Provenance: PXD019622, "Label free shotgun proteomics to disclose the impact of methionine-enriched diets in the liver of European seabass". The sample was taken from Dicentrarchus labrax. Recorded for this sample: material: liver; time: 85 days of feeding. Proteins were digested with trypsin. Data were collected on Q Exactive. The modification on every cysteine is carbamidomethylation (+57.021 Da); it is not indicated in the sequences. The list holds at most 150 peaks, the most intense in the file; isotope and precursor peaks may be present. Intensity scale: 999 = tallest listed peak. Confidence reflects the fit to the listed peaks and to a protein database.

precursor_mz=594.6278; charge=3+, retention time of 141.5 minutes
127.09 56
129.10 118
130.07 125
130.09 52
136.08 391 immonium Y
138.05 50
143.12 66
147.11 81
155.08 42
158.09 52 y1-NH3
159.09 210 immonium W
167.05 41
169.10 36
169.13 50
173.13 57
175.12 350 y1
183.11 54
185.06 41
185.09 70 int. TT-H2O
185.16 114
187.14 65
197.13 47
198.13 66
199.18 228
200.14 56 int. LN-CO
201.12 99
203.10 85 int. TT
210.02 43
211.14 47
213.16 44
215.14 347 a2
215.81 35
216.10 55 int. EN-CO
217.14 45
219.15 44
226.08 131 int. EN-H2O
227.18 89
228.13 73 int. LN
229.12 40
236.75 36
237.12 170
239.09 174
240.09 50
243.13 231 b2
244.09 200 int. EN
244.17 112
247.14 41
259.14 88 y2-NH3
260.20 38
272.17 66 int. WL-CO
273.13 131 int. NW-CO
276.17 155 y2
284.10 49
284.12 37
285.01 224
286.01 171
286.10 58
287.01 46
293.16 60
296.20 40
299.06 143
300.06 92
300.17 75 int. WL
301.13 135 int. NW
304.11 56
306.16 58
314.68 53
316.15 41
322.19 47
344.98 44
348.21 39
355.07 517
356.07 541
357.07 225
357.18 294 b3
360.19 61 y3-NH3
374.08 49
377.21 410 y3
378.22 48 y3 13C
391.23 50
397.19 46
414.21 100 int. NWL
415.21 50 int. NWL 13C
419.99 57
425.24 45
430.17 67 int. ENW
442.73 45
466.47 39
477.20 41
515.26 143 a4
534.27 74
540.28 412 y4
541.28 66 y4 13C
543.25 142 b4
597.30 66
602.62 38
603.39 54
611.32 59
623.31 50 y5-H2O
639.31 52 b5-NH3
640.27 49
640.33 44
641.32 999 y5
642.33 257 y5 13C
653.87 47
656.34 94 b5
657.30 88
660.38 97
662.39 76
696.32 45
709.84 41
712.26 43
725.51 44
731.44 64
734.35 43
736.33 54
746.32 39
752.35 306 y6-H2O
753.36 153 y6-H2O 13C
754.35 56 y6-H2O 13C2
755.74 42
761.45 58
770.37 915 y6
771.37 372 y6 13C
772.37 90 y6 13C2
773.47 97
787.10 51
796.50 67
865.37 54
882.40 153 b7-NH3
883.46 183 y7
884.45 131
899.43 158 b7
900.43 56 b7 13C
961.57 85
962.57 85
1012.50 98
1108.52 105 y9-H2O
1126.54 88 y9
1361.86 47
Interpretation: LENWLNELETYTTR
Match confidence: 0.99
Other candidates: none
Modifications: none; Molecular formula: C79H120N20O27; Theoretical neutral mass: 1780.8632 Da; Error: -0.9 ppm; Intensity explained: 55%; Measured neutral mass: 1780.862 Da